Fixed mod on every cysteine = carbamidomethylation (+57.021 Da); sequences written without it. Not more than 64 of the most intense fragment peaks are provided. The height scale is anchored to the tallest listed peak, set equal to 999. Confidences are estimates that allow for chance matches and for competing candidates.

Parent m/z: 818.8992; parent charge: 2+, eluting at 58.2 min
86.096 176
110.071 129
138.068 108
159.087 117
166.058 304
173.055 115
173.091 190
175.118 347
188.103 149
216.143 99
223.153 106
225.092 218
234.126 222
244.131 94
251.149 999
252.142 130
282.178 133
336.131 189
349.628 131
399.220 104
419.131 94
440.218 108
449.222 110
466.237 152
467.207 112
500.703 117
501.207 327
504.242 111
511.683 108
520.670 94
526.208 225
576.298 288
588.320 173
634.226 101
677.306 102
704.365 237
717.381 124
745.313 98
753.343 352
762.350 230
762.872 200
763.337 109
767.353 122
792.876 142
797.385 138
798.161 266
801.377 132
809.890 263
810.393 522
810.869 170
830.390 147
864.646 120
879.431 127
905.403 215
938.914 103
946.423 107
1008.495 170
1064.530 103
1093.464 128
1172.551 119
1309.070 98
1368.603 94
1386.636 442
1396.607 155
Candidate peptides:
1) IHSQYEYQNWLR, probability 99%
Modified residues: none
Elemental formula: C75H105N21O21
Theoretical neutral mass: 1635.7794 Da
Cleavages seen: 6 of 11
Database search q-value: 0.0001
Residues whose order the peaks leave open: S3-Q4, E6-Q8, N9-L11
Matched peaks: 86.10 L/I immonium, 110.07 H immonium, 175.12 y1+, 223.15 a2+, 251.15 b2+, 466.24 b4+, 588.32 y4+, 753.34 y11-H2O++, 762.35 y11++, 809.89 p-H2O++, 1008.50 y7+, 1386.64 y10+

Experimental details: Sampled organism(s): Haloferax mediterranei ATCC 33500. The sample: strain: R-4 (ATCC 33500); material: membrane fraction (detergent micelles); genotype: wild type; treatment: anaerobic with 50 mM nitrate (denitrifying); time: 6 days anaerobic incubation; medium: 20% salt water with 0.5% yeast extract; extract: Triton X-100 solubilised membrane proteins; method: reversed-phase peptide LC, positive ESI QTOF, Auto MS/MS. Digest: trypsin. Peptide fragmentation: CID.